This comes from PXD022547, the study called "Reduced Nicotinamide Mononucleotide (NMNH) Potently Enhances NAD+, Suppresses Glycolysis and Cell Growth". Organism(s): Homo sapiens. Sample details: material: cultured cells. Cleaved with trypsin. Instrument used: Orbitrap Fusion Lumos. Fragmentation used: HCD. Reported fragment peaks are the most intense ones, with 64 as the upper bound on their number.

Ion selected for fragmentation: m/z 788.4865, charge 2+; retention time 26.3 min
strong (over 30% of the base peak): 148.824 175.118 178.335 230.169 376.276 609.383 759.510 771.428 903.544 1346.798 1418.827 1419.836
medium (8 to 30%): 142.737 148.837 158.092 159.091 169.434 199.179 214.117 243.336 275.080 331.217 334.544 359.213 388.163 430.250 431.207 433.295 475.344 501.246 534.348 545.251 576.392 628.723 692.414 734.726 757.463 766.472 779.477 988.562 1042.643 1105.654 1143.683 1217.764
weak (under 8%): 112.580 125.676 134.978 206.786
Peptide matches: {"[TMT6plex]-EAK[TMT6plex]PSATGK[TMT6plex]": "99%"}
PTMs: a TMT 6/10/11-plex tag on the N-terminus, a TMT 6/10/11-plex tag on K3 and a TMT 6/10/11-plex tag on K9
Molecular formula: C61[13C]12H125N14[15N]3O20
Error: -1.0 ppm
Explained intensity: 37%
Organism: Homo sapiens
Precursor neutral mass: 1574.958 Da
Order not fixed by the main ion series: K3-P4, S5-A6
Identified fragments: 376.28: y1, 433.30: y2, 534.35: y3, 692.41: y5, 1217.76: y8, 609.38: y8++, 359.21: b1, 430.25: b2, 1042.64: b6, 1143.68: b7, 331.22: a1, 759.51: a3, 779.48: precursor-H2O++, 230.17: intact tag